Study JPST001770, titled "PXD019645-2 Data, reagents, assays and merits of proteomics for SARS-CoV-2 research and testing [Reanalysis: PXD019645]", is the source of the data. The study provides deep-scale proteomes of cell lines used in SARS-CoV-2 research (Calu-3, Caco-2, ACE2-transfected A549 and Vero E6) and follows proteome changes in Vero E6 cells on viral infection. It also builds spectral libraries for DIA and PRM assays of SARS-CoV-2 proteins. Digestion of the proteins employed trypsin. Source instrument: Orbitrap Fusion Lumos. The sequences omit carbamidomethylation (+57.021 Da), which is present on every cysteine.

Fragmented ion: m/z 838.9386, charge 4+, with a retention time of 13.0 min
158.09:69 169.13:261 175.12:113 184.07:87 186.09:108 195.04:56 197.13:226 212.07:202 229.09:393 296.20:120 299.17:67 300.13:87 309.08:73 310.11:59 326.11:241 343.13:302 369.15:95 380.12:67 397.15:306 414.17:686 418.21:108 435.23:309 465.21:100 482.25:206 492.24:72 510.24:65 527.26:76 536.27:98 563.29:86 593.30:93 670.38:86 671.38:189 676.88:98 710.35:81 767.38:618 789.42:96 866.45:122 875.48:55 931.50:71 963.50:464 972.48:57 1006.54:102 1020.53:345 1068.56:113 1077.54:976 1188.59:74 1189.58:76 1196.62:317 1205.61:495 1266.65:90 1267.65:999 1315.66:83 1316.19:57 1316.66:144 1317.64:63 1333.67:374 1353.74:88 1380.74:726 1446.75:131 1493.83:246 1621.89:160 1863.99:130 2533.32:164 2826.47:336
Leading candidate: NNNAIPVVGEGLHAAHQAILQQGGPVGFQPYR, probability 99%
Theoretical neutral mass: 3351.7225 Da
Share of listed intensity explained: 60%
Bond coverage: 17 of 31
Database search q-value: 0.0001
Measured neutral mass: 3351.725 Da
Residues whose order the peaks leave open: P6-H13, A14-I19, P30-Y31
Identified fragments:
158.09 69 y1-NH3
169.13 261 int PV-CO
175.12 113 y1
184.07 87 ?
186.09 108 int NA
195.04 56 ?
197.13 226 int PV
212.07 202 b2-NH3
229.09 393 b2
296.20 120 int PVV
299.17 67 int NAI
300.13 87 int NNA
309.08 73 ?
310.11 59 ?
326.11 241 b3-NH3
343.13 302 b3
369.15 95 ?
380.12 67 ?
397.15 306 b4-NH3
414.17 686 b4
418.21 108 y3-NH3
435.23 309 y3
465.21 100 ?
482.25 206 ?
492.24 72 ?
510.24 65 ?
527.26 76 b5
536.27 98 ?
563.29 86 y4
593.30 93 ?
670.38 86 ?
671.38 189 ?
676.88 98 ?
710.35 81 y5
767.38 618 y6
789.42 96 ?
866.45 122 y7
875.48 55 ?
931.50 71 ?
963.50 464 y8
972.48 57 ?
1006.54 102 ?
1020.53 345 y9
1068.56 113 ?
1077.54 976 y10
1188.59 74 ?
1189.58 76 ?
1196.62 317 ?
1205.61 495 y11
1266.65 90 ?
1267.65 999 ?
1315.66 83 b13
1316.19 57 ?
1316.66 144 ?
1317.64 63 ?
1333.67 374 y12
1353.74 88 ?
1380.74 726 ?
1446.75 131 y13
1493.83 246 ?
1621.89 160 ?
1863.99 130 ?
2533.32 164 ?
2826.47 336 y27